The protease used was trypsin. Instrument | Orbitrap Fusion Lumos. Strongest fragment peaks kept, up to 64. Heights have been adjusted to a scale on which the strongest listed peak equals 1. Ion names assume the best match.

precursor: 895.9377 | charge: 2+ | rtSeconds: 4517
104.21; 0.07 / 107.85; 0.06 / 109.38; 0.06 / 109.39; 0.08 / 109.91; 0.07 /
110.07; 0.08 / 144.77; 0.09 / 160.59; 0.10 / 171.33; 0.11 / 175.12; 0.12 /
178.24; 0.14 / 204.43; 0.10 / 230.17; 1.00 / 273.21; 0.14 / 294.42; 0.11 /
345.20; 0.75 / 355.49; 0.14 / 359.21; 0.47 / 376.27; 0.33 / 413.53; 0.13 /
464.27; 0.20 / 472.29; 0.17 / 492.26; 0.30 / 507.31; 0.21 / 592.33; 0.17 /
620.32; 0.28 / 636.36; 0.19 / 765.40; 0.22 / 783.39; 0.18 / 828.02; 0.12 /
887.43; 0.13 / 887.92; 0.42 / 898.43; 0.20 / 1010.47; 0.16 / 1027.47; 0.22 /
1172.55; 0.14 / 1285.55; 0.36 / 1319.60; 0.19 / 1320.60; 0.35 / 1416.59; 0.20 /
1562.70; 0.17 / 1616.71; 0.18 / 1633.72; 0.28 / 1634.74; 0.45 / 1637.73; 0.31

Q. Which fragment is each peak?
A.
230.17: tag ion
345.20: b1
376.27: y1
492.26: b2
620.32: b3
765.40: y4
507.31: y2
464.27: a2
636.36: y3
783.39: b4
592.33: a3

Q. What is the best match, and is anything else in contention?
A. [TMT6plex]-DFQYNEEEMK[TMT6plex] 0.99

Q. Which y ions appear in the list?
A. y1, y2, y3 and y4.

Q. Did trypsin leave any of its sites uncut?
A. There are none.

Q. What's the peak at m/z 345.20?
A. At m/z 345.20 the ion is b1, which denotes the first residue (D), charge 1+.